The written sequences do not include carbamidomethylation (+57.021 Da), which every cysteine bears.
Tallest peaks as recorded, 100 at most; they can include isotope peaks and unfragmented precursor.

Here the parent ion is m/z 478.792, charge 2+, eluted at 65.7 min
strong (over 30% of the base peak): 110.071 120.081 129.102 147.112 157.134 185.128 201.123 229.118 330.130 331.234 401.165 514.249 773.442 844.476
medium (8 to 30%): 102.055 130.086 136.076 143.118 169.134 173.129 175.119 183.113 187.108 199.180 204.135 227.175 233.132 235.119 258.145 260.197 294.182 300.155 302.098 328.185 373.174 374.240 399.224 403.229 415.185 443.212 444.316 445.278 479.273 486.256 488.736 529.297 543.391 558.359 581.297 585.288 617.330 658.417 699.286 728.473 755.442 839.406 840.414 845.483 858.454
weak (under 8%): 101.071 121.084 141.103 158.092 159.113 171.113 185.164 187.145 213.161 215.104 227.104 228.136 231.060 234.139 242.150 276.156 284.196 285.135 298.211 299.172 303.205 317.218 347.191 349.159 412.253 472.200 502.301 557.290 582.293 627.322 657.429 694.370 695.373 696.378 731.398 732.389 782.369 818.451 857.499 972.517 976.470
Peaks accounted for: 102.055 -> imm E; 129.102 -> y1-H2O; 130.086 -> y1-NH3; 147.112 -> y1; 187.108 -> y2-NH3; 201.123 -> a2; 204.135 -> y2; 228.136 -> GLG internal; 229.118 -> b2; 242.150 -> LAG internal; 284.196 -> AVL internal; 299.172 -> AGLG internal; 300.155 -> b3; 317.218 -> y3; 374.240 -> y4; 399.224 -> b4; 445.278 -> y5; 558.359 -> y6; 657.429 -> y7; 728.473 -> y8
Proposed sequence: VEAVLAGLGK 0.99
Chemical formula: C43H77N11O13; Cleavages seen: 8 of 9; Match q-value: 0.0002; Taxon: Cupriavidus metallidurans; Observed mass: 955.569 Da; Residues whose order the peaks leave open: V1-E2
Apparently also in the isolation window: LADDVIAIK [z=2] - 185.128 -> b2; 260.197 -> y2; 331.234 -> y3; 415.185 -> b4; 444.316 -> y4; 514.249 -> b5; 658.417 -> y6; 773.442 -> y7; 844.476 -> y8

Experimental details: The origin of the sample is Cupriavidus metallidurans CH34. Cupriavidus metallidurans CH34 and its plasmid-free derivative AE104 were challenged with a toxic metal mix or starved of metals with EDTA and compared with untreated controls. Label-free bottom-up proteomics measured the proteome changes after 3 hours (1.5 cell duplications), in soluble and membrane fractions. Conditions of this sample: medium: Tris-buffered mineral salt medium with sodium gluconate. Digestion enzyme: trypsin. Instrument: Orbitrap Exploris 480, HCD.